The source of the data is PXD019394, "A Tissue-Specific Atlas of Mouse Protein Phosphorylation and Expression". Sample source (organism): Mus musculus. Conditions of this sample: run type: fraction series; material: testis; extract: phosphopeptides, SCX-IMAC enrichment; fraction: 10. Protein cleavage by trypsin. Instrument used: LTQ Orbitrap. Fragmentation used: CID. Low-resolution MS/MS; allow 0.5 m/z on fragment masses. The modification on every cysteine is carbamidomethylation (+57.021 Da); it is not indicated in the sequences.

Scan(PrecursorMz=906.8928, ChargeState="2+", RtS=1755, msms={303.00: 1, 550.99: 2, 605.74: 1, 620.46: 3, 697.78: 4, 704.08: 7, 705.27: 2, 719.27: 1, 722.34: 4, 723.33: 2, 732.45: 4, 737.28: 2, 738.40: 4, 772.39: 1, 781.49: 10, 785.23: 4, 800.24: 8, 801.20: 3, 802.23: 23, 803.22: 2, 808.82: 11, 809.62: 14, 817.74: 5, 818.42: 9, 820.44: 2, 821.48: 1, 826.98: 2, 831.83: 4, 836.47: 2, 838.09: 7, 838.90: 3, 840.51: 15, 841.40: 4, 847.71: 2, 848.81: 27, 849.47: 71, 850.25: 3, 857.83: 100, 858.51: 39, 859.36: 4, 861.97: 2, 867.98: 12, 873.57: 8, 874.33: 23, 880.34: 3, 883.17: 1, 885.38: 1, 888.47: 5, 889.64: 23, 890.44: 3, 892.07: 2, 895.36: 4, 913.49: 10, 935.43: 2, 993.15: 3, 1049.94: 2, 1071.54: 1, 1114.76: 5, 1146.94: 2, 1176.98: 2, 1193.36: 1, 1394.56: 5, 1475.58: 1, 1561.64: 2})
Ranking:
1. NHS(+79.97)GSRT(+79.97)PPVALSSSR (confidence 30%)
2. NHS(+79.97)GSRTPPVALSS(+79.97)SR (confidence 25%)
3. NHS(+79.97)GSRTPPVALSSS(+79.97)R (confidence 20%)
Explained peaks (best match):
y13²⁺: 697.78
y14-H3PO4²⁺: 732.45
y14²⁺: 781.49
b7-H3PO4: 802.23
b7-H3PO4 iso1: 803.22
y15²⁺: 849.47
precursor-H3PO4²⁺: 857.83
y9-H2O: 895.36
y9: 913.49
y13: 1394.56